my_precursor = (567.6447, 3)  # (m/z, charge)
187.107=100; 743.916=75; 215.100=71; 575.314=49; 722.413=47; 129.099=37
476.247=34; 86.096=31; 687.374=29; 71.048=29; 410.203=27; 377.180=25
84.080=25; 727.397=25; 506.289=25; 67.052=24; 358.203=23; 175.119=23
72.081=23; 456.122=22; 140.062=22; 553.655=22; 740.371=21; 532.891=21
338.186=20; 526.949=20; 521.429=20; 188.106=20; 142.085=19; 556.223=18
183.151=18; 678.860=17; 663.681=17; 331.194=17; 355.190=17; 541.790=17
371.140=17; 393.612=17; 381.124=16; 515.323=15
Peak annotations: 175.119 y(1) +R, 377.180 y(3) +SD, 476.247 y(4) +V, 575.314 y(5) +V, 687.374 y(12)++, 743.916 y(13)++ +L, 215.100 b(2) +DV, 727.397 b(7), 678.860 y(12)-NH3++, 187.107 a(2), 72.081 imm V, 84.080 imm K-NH3, 86.096 imm L/I
Candidates, best first:
1) DVLGDKVEK(carb)VVVSDR (0.80)
2) DVLGDK(carb)VEKVVVSDR (0.05)
The peaks do not settle the modification site.
Protein: Heat shock cognate protein 80 (L484_020213, W9RXY8)
Precursor neutral mass: 1699.912 Da

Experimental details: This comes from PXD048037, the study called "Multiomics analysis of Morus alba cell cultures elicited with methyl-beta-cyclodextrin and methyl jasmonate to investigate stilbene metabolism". The sample was sourced from Morus alba. The sample: material: suspension culture cells; extract: total protein, phenol extraction, tryptic digest. Digestion protease: trypsin. MS/MS on 6550 iFunnel Q-TOF LC/MS, fragmentation by CID.